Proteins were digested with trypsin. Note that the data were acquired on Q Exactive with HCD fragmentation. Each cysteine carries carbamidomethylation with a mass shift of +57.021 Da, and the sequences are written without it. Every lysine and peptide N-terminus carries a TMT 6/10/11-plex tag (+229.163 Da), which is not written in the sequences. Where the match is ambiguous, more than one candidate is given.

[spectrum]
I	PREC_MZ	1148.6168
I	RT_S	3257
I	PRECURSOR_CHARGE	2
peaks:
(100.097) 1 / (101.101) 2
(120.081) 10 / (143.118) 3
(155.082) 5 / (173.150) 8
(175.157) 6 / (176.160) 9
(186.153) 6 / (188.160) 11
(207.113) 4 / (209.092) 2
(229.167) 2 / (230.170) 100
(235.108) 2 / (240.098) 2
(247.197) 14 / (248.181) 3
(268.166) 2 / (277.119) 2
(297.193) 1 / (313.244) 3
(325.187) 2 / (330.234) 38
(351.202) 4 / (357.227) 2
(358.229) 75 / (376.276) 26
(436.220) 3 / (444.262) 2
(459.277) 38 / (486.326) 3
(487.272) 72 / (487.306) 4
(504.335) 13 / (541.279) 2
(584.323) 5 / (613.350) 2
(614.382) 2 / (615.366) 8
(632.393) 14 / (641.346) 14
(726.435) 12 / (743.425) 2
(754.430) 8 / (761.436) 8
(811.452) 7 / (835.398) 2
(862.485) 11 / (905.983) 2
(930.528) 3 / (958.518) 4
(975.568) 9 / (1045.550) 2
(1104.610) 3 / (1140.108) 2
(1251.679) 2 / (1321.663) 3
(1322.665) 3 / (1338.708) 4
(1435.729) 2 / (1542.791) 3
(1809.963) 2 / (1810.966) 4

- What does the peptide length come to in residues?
  Residues: 16.

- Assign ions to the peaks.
  376.276 [y1] | 504.335 [y2] | 632.393 [y3] | 761.436 [y4] | 862.485 [y5] | 975.568 [y6] | 1104.610 [y7] | 1251.679 [y8] | 1338.708 [y9] | 1542.791 [y11] | 1809.963 [y14] | 358.229 [b1] | 487.272 [b2] | 584.323 [b3] | 641.346 [b4] | 754.430 [b5] | 811.452 [b6] | 958.518 [b7] | 1045.550 [b8] | 1321.663 [b10] | 486.326 [y2-H2O] | 487.306 [y2-NH3] | 614.382 [y3-H2O] | 615.366 [y3-NH3] | 743.425 [y4-H2O] | 330.234 [a1] | 459.277 [a2] | 613.350 [a4] | 726.435 [a5] | 930.528 [a7] | 1140.108 [precursor-NH3^2] | 155.082 [internal-PG] | 207.113 [internal-FS-CO] | 235.108 [internal-FS] | 268.166 [internal-PGL] | 277.119 [internal-FE] | 325.187 [internal-PGLG] | 120.081 [immonium F] | 230.170 [whole tag] | 1322.665 [b10 iso1] | 1810.966 [y14 iso1]

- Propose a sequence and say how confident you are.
  QEPGLGFSFELTEQQK
Certainty: 99%

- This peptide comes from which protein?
  Medium-chain specific acyl-CoA dehydrogenase, mitochondrial (Acadm, P45952), residues 31 to 46.